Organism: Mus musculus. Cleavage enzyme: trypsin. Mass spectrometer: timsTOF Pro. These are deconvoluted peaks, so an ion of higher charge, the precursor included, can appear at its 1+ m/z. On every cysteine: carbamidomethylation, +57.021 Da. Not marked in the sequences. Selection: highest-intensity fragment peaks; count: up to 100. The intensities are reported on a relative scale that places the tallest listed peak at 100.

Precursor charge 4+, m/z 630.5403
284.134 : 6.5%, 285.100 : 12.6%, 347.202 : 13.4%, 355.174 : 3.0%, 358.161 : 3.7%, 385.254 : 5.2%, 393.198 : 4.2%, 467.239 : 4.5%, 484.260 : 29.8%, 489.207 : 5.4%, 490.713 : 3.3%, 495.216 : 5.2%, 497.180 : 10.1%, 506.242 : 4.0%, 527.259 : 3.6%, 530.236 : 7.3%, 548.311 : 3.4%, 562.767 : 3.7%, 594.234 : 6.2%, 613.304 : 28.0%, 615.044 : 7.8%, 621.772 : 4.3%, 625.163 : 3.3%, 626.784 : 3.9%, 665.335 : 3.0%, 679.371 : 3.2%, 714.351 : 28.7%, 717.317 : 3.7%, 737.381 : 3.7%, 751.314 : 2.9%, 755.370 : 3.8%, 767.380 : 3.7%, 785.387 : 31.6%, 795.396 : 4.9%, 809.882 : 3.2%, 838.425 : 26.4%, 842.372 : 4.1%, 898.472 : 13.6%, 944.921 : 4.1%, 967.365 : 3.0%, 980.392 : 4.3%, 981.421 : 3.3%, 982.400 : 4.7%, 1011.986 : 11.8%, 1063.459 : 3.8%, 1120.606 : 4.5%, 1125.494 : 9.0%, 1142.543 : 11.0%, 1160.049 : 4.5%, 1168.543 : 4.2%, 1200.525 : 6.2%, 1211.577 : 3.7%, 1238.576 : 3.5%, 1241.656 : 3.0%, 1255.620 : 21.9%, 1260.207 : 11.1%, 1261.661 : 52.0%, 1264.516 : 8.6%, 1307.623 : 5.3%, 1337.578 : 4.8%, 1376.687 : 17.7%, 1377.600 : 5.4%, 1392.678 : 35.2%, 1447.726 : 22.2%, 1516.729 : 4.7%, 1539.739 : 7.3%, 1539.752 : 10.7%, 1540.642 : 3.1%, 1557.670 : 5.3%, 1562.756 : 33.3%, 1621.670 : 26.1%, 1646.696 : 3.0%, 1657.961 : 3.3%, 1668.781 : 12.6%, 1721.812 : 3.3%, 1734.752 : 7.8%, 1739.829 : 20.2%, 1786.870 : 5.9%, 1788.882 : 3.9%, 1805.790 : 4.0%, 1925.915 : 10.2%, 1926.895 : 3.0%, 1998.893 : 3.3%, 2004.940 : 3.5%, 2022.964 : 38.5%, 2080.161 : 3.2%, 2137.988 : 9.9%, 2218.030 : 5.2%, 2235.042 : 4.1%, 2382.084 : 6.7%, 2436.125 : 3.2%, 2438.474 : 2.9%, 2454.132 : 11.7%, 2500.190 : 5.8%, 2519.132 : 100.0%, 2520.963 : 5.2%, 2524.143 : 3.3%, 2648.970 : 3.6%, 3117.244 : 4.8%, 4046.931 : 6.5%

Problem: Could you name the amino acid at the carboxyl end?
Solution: R (arginine).

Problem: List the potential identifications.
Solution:
- HM(ox)PDPWAEFHLEDIATEHATR (prob. 0.99)

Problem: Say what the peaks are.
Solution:
285.100  b2
347.202  y3
355.174  PWA internal
358.161  LED internal
393.198  y7^2
467.239  y4-NH3
484.260  y4
495.216  HLED internal
497.180  b4
527.259  EFHL internal
530.236  b5-CH4SO
562.767  y10-H2O^2
594.234  b5
613.304  y5
714.351  y6
767.380  y7-H2O
785.387  y7
898.472  y8
944.921  b16-H2O^2
980.392  b8
1011.986  y17^2
1063.459  b9-CH4SO
1142.543  y10
1200.525  b10-CH4SO
1255.620  y11
1264.516  b10
1377.600  b11
1392.678  y12
1539.752  y13
1557.670  b13-CH4SO
1621.670  b13
1668.781  y14
1721.812  y15-H2O
1734.752  b14
1739.829  y15
1805.790  b15
1925.915  y16
2004.940  y17-H2O
2022.964  y17
2137.988  y18
2218.030  y19-NH3
2235.042  y19
2382.084  y20
2519.132  precursor

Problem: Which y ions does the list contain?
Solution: y3, y4, y5, y6, y7, y8, y10, y11, y12, y13, y14, y15, y16, y17, y18, y19 and y20.